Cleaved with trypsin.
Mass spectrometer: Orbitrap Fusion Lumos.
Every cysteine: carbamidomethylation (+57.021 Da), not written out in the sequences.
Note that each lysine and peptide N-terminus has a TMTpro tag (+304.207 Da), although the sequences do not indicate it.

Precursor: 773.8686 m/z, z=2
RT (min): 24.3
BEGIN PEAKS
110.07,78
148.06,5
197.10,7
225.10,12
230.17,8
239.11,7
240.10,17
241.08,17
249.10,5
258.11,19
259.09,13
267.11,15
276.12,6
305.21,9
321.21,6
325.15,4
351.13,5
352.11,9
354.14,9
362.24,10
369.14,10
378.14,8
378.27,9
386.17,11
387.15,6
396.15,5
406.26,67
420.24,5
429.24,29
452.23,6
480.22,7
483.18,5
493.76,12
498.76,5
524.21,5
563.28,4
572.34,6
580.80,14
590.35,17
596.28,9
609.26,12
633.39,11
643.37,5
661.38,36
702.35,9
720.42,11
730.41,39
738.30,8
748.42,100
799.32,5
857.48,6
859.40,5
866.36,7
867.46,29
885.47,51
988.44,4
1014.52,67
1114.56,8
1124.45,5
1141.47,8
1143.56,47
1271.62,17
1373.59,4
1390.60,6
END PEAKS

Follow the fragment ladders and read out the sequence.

The 2+ precursor at m/z 773.8686 corresponds to a neutral mass of 1545.723 Da.

Take water plus a proton (19.018) as the start and read the y series from the C-terminus:
y1 148.06: +129.04 = E
y2 276.12: +128.06 = Q
y 799.32: +523.20 = an unread stretch
y 1141.47: +342.15 = an unread stretch
Last y ion to whole peptide (MH+): 405.26 = T with the terminal +304.21

Series: b; read from: N-terminus; start: a proton (1.007):
b1 406.26: +405.25 = T with the terminal +304.21
b3 590.35: +184.09 = possibly P + S
b4 661.38: +71.03 = A
b5 748.42: +87.04 = S
b6 885.47: +137.05 = H
b7 1014.52: +129.05 = E
b8 1143.56: +129.04 = E
b9 1271.62: +128.06 = Q
Delta (MH+ - H2O - last b): 257.10 = possibly A + W, or C(+57.02) + P, or E + Q

So far the sequence reads T[gap 184.09]ASHEEQQE, with masses in place of the unread parts.

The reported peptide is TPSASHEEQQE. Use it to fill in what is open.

The gap of 184.09 is PS, calculated 184.085.
Whole peptide: calculated 1545.723 Da, measured 1545.723.

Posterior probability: 0.99
Peak assignments: 110.07 [imm. H], 148.06 [y(1)], 197.10 [int. SH-CO], 225.10 [int. SH], 239.11 [int. HE-CO], 249.10 [int. HE-H2O], 258.11 [y(2)-H2O], 259.09 [y(2)-NH3], 267.11 [int. HE], 276.12 [y(2)], 305.21 [whole tag], 354.14 [int. SHE], 378.14 [int. HEE-H2O], 378.27 [a(1)], 386.17 [y(3)-H2O], 387.15 [y(3)-NH3], 396.15 [int. HEE], 406.26 [b(1)], 480.22 [int. PSASH], 483.18 [int. SHEE], 498.76 [b(7)-H2O^2], 524.21 [int. HEEQ], 563.28 [b(8)-H2O^2], 572.34 [b(3)-H2O], 590.35 [b(3)], 609.26 [int. PSASHE], 633.39 [a(4)], 643.37 [b(4)-H2O], 661.38 [b(4)], 720.42 [a(5)], 730.41 [b(5)-H2O], 748.42 [b(5)], 799.32 [y(6)], 857.48 [a(6)], 867.46 [b(6)-H2O], 885.47 [b(6)], 1014.52 [b(7)], 1124.45 [y(10)-NH3], 1141.47 [y(10)], 1143.56 [b(8)], 1271.62 [b(9)]